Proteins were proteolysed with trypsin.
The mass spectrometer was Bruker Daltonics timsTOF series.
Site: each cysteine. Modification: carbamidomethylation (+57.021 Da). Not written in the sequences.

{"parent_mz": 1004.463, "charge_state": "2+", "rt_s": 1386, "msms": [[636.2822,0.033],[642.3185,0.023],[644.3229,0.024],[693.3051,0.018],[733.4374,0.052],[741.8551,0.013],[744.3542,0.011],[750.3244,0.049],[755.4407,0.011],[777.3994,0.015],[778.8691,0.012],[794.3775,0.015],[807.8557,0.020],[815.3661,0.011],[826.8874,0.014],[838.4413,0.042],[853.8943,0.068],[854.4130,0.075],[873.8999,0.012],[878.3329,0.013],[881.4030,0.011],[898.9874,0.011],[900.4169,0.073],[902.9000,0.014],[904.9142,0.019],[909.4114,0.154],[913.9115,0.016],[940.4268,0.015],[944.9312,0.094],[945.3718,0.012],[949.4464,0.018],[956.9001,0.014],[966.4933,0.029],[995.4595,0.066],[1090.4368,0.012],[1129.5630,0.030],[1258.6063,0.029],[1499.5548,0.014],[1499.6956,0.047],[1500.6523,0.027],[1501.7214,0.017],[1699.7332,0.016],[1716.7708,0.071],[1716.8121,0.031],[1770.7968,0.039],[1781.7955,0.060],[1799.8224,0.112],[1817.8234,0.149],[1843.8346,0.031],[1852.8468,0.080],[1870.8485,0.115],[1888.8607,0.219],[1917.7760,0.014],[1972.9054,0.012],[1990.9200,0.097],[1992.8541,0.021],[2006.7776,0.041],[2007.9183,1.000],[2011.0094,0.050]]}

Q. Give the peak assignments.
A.
2007.9183	prec
1888.8607	b19
909.4114	b18^2
1817.8234	b18
1870.8485	b19-H2O
1799.8224	b18-H2O
944.9312	b19^2
900.4169	b18-H2O^2
1716.7708	b17
853.8943	y17^2
995.4595	prec-H2O^2
750.3244	y9
838.4413	b8
636.2822	y7
1129.5630	b10
966.4933	b9
1258.6063	b11
642.3185	b6
693.3051	y8
1699.7332	b17-NH3
902.9000	y18-NH3^2
741.8551	b15-H2O^2

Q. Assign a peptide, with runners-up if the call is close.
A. SVDPSRPVQYEGGGADTTAT - 99%

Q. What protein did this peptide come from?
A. Beta-galactosidase (lacZ, P00722, Escherichia coli), residues 478 to 497.

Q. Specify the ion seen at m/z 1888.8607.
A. Assignment for m/z 1888.8607: b19, i.e. the first 19 residues (SVDPSRPVQYEGGGADTTA), charge 1+.